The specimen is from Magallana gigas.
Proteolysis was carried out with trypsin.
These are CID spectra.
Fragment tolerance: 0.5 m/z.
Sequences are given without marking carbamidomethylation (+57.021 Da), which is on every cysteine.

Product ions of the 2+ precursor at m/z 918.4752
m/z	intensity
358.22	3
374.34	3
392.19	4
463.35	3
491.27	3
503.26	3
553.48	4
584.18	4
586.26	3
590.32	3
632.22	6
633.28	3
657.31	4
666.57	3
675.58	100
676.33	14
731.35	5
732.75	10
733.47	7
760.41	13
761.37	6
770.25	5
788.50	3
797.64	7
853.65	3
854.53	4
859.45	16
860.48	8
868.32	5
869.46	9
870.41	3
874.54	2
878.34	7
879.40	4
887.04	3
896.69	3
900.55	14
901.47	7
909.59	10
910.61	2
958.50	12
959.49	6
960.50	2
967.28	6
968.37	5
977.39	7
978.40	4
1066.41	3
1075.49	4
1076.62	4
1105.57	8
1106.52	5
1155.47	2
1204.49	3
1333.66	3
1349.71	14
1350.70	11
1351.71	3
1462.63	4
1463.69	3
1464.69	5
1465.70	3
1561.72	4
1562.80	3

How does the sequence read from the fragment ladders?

In neutral form, the 2+ precursor at m/z 918.4752 has a mass of 1834.936 Da.

y series from the C-terminal end, starting value H2O + H+ (19.018):
y(n) 374.34: +355.32 = an open gap
y(n) 503.26: +128.92 = E
y(n) 632.22: +128.96 = E
y(n) 760.41: +128.19 = K/Q
y(n) 859.45: +99.04 = V
y(n) 958.50: +99.05 = V
y(n) 1105.57: +147.07 = F
y(n) 1349.71: +244.14 = a gap that could be D + E, or F + P, or L/I + M, or M(+15.99) + P
y(n) 1464.69: +114.98 = D
Mass difference, last y ion to MH+: 371.25 = an open gap

b ladder from the N-terminus, baseline proton = 1.007:
b(n) 584.18: +583.17 = an open gap
b(n) 731.35: +147.17 = F
b(n) 878.34: +146.99 = F
b(n) 977.39: +99.05 = V
b(n) 1076.62: +99.23 = V
b(n) 1204.49: +127.87 = K/Q
b(n) 1333.66: +129.17 = E
b(n) 1462.63: +128.97 = E
b(n) 1561.72: +99.09 = V
(MH+ - H2O) less the final b ion: 256.21 = possibly K/Q + K/Q

b 584.18 plus y 1349.71 differs from the neutral mass plus two protons by 96.94 = P

Putting the steps together: [371.25 Da]DPFFVV(K/Q)EEV[256.21 Da]. This is not a full sequence.

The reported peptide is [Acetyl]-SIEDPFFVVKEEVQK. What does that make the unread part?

371.25: [Acetyl]-SIE, 371.169 by calculation
256.21: QK, 256.154 by calculation
Peptide mass: 1834.935 Da (calculated).

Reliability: 99%
Peak labels: [(675.58, "y11++"), (859.45, "y7"), (1349.71, "y11"), (760.41, "y6"), (958.50, "y8"), (1350.70, "y11 isotope"), (909.59, "prec-H2O++"), (732.75, "y12++"), (860.48, "y7 isotope"), (1105.57, "y9"), (977.39, "b8"), (878.34, "b7"), (632.22, "y5"), (761.37, "y6 isotope"), (731.35, "b6"), (1464.69, "y12"), (1106.52, "y9 isotope"), (1076.62, "b9"), (584.18, "b5"), (879.40, "b7 isotope"), (978.40, "b8 isotope"), (1462.63, "b12"), (1561.72, "b13"), (1465.70, "y12 isotope"), (1333.66, "b11"), (1463.69, "b12 isotope"), (503.26, "y4"), (633.28, "y5 isotope"), (1562.80, "b13 isotope"), (1204.49, "b10"), (374.34, "y3")]